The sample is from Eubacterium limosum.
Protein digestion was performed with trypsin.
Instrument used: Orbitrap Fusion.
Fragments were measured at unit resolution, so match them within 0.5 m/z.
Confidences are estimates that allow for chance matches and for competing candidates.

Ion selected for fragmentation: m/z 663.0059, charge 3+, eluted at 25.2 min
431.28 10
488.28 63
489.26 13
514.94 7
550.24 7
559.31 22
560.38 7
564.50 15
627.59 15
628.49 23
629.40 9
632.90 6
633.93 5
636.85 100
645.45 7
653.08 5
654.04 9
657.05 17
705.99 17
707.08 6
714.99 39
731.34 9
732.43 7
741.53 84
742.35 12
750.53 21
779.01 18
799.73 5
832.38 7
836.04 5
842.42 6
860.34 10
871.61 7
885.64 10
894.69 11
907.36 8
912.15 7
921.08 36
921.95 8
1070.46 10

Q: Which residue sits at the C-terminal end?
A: Lysine (K)

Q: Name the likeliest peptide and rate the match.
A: AQAELEEKEVEATAGGGAVK (confidence 0.99)

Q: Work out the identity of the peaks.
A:
431.28 y5
488.28 y6
559.31 y7
731.34 y9
860.34 y10
894.69 y18^2+
514.94 b9^2+
564.50 b10^2+
714.99 b13^2+
750.53 b14^2+
779.01 b15^2+
836.04 b17^2+
871.61 b18^2+
921.08 b19^2+
842.42 y10-18
885.64 y18-18^2+
705.99 b13-18^2+
741.53 b14-18^2+
657.05 prec-18^3+
489.26 y6 M+1
560.38 y7 M+1

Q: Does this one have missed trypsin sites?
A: 1; cleavage was missed after K8.

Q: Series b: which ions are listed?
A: b9, b10, b13, b14, b15, b17, b18 and b19.

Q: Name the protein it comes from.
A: Nucleoid-associated protein B2M23_11715 (B2M23_11715, A0A0U3FEL4), residues 36 to 55.

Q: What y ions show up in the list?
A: y5, y6, y7, y9, y10 and y18.